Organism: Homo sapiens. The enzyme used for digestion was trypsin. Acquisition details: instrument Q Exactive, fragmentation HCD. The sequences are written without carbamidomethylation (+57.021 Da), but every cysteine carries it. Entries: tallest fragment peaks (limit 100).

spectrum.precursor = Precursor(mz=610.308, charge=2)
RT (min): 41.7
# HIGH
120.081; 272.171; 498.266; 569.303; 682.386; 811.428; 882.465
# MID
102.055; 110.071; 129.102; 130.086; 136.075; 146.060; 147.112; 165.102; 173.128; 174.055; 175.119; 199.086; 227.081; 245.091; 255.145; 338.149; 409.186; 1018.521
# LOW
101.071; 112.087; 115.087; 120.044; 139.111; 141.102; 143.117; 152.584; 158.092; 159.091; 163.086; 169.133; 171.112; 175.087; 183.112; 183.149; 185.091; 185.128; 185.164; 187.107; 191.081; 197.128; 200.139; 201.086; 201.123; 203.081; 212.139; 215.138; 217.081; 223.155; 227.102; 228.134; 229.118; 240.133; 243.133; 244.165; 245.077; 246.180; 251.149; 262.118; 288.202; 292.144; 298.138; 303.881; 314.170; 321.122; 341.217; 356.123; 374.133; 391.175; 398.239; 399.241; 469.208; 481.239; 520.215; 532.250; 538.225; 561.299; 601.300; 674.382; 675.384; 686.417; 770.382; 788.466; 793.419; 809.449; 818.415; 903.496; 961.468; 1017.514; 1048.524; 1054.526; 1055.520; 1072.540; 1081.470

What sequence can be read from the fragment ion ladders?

A neutral mass of 1218.601 Da follows from the precursor at m/z 610.308 with charge 2+.

The y ladder begins at 19.018 (water plus a proton) and is read from the C-terminus:
y1 175.119: +156.101 = R
y2 272.171: +97.052 = P
y4 498.266: +226.095 = a gap (could be E + P, in either order)
y5 569.303: +71.037 = A
y6 682.386: +113.083 = L/I
y7 811.428: +129.042 = E
y8 882.465: +71.037 = A
y9 1072.540: +190.075 = W(+3.99)
From: last y ion; to: whole peptide (MH+); difference: 147.07 = F

b-ion ladder, read starting at the N-terminus, from a single proton (1.007):
b ion 338.149: +337.142 = a gap (residues unknown)
b ion 409.186: +71.037 = A
b ion 538.225: +129.039 = E

Reading, N- to C-terminus: FW(+3.99)AELA{226.095}PR (unresolved stretches are given as masses). Any L could be I.

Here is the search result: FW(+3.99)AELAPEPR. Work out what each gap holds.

PE accounts for the 226.095 gap (calc. 226.095).
Its calculated mass is 1218.603 Da, and the precursor gives 1218.601.

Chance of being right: 90%
Fragment matches:
102.055: imm. E
112.087: imm. R-NH3
120.081: imm. F
158.092: y1-NH3+
159.091: imm. W
175.119: y1+
185.128: LA internal
201.086: AE internal
215.138: EL-CO internal
227.102: PE internal
243.133: EL internal
255.145: y2-NH3+
262.118: W(+3.99)A internal
272.171: y2+
298.138: APE internal
314.170: AEL internal
338.149: b2+
391.175: b3-H2O+
409.186: b3+
481.239: y4-NH3+
498.266: y4+
520.215: b4-H2O+
538.225: b4+
569.303: y5+
601.300: p-H2O++
682.386: y6+
793.419: y7-H2O+
811.428: y7+
882.465: y8+
1054.526: y9-H2O+
1055.520: y9-NH3+
1072.540: y9+